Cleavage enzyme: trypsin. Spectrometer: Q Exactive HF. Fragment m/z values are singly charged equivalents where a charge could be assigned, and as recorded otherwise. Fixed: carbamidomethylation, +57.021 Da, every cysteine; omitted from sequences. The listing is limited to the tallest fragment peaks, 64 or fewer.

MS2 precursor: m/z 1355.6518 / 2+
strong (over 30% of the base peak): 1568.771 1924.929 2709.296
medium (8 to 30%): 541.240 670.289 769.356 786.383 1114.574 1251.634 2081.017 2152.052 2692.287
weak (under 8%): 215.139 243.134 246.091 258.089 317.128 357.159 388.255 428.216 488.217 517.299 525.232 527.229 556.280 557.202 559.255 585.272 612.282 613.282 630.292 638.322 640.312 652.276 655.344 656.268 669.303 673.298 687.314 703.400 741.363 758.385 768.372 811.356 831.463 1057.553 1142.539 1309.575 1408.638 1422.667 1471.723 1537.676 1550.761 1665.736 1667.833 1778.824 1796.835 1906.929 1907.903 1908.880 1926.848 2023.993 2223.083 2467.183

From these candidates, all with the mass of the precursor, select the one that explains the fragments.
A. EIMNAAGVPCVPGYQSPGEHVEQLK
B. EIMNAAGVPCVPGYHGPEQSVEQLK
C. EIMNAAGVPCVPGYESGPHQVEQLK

EIMNAAGVPCVPGYHGPEQSVEQLK (B).

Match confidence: 99%
Fragment assignments:
215.139 → a2
243.134 → b2
246.091 → MN internal
258.089 → PC internal
317.128 → MNA internal
357.159 → VPC internal
388.255 → y3
488.217 → b4
517.299 → y4
541.240 → b5-H2O
559.255 → b5
612.282 → b6-H2O
630.292 → b6
669.303 → b7-H2O
670.289 → b7-NH3
687.314 → b7
703.400 → y6
758.385 → a8
768.372 → b8-H2O
769.356 → b8-NH3
786.383 → b8
831.463 → y7
1057.553 → y9
1114.574 → y10
1142.539 → b11
1251.634 → y11
1471.723 → y13
1550.761 → y14-H2O
1568.771 → y14
1667.833 → y15
1906.929 → y17-H2O
1907.903 → y17-NH3
1924.929 → y17
2023.993 → y18
2081.017 → y19
2152.052 → y20
2223.083 → y21